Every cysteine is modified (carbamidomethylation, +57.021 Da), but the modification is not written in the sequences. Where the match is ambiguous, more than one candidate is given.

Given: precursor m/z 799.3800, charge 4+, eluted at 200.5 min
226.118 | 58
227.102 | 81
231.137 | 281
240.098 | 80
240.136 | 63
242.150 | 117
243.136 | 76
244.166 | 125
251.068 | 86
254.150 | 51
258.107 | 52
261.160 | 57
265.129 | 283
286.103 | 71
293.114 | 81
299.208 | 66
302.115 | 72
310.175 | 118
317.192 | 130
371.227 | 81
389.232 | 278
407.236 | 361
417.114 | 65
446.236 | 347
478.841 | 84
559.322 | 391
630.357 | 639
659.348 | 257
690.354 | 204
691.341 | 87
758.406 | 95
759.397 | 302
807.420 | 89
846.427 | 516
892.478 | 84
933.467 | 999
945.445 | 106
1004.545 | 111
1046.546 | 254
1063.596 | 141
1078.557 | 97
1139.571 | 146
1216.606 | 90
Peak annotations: y3 +AAR at 317.192, y4 +E at 446.236, y5 +L at 559.322, y6 +A at 630.357, y7 +E at 759.397, y8 +S at 846.427, y9 +S at 933.467, y10 +L at 1046.546, b3 +AKV at 299.208, b6 +DEF at 690.354, internal EQ-H2O at 240.098, internal QL at 242.150, internal LE at 243.136, internal EQ at 258.107, internal EY at 293.114
Possible identities:
1) AKVDEFPLGGHM[+15.9949]VSDEYEQLSSEALEAAR (confidence 0.90)
Modifications: oxidation on M12
Calculated monoisotopic mass: 3193.4874 Da
Mass error: +1.1 ppm
Intensity explained: 55%
Bonds covered: 10 of 28
Source protein: Ribosomal protein uL16-like (RPL10L, Q96L21)
Residues: 41-69
Precursor neutral mass: 3193.491 Da
Residues the ladder does not order: A1-V3, D4-F6, P7-Q19, A27-R29

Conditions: The sample comes from Homo sapiens. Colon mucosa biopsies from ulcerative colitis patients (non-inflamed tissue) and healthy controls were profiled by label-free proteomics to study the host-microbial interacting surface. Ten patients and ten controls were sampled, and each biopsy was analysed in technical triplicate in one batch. Recorded for this sample: material: colon mucosa biopsy (sigmoid); clinical group: ulcerative colitis (non-inflamed tissue); method: nanoLC C18, Q Exactive Plus, positive DDA, label-free. Proteolytic enzyme: trypsin. The spectra were recorded with HCD fragmentation.